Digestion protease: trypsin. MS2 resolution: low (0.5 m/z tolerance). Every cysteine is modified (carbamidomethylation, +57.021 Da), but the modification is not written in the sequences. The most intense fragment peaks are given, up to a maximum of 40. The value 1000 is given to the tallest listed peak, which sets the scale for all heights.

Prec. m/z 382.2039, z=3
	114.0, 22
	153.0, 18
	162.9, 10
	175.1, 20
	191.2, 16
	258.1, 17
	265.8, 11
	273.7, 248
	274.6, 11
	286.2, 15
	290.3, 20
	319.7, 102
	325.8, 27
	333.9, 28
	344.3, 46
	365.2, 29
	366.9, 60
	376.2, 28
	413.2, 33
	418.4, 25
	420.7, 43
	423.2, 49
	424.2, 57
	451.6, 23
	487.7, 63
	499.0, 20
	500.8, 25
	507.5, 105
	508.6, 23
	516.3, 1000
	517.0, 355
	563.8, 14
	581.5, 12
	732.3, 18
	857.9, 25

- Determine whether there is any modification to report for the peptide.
  Yes. Modification list: acetylation on the N-terminus.

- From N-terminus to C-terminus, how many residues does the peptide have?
  Length: 10 residues.

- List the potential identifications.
  1. [Acetyl]-AGELADKKDR 99%

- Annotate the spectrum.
  m/z 114.0: b(1)
m/z 273.7: y(4)++
m/z 290.3: y(2)
m/z 319.7: y(8)-H2O+++
m/z 325.8: y(8)+++
m/z 366.9: y(6)++
m/z 413.2: b(4)
m/z 418.4: y(3)
m/z 423.2: y(7)++
m/z 487.7: y(8)++
m/z 507.5: y(9)-H2O++
m/z 516.3: y(9)++

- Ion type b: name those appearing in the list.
  b1 and b4.

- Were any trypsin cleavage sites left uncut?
  Missed cleavage count: 2; located after K7 and K8.

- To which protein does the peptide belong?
  Probable ATP-dependent RNA helicase DDX23 (DDX23, Q9BUQ8), residues 2 to 11.

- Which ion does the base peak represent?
  The peak at m/z 516.3 is y(9)++: the last 9 residues (GELADKKDR), charge 2+.